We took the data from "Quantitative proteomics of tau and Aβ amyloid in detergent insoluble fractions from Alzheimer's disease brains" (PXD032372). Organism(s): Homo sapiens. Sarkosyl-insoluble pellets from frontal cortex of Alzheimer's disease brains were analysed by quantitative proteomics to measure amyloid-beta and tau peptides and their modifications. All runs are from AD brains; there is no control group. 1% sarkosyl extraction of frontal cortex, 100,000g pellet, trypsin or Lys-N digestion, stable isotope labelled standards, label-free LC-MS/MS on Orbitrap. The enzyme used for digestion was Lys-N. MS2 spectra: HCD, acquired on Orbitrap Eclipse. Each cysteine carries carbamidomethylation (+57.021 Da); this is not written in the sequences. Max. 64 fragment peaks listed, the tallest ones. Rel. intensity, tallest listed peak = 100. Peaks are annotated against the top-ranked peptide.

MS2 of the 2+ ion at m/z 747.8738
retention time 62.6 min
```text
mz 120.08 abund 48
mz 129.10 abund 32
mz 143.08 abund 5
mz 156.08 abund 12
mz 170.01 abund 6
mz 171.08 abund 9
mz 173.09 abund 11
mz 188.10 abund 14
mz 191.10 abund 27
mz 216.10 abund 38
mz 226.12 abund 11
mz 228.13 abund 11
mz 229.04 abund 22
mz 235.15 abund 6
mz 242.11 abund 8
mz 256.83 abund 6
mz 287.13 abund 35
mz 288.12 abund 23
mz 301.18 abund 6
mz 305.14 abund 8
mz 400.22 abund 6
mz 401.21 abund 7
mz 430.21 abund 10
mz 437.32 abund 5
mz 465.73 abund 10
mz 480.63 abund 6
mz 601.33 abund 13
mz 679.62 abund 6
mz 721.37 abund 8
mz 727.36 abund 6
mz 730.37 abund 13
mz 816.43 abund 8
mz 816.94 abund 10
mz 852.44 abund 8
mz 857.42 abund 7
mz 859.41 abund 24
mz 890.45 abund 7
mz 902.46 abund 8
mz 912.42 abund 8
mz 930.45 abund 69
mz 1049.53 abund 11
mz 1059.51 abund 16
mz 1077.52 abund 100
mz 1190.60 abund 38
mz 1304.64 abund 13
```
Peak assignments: y2 +TA (191.10), y3 +N (305.14), b3 +KTA (301.18), b6 +SNV (601.33), b7 +E (730.37), b8 +E (859.41), b8^2+ (430.21), b9 +A (930.45), b9^2+ (465.73), b10 +F (1077.52), b11 +I (1190.60), b12 +N (1304.64), y2-H2O (173.09), y3-H2O (287.13), y3-NH3 (288.12), y4-H2O (400.22), y4-NH3 (401.21), b10-H2O (1059.51), a9 (902.46), int. NT-CO (188.10), int. NT (216.10), int. IN (228.13), imm F (120.08)
Leading candidate: KTASNVEEAFINTA, confident, 99%
Mods: none; Formula: C64H103N17O24; Calculated mass: 1493.7362 Da; Mass error: -2.1 ppm; Backbone bonds with an ion: 8 of 13; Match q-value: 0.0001; From protein: Ras-related protein Rab-2A (RAB2A, P61019); Protein's organism: Homo sapiens; Precursor neutral mass: 1493.733 Da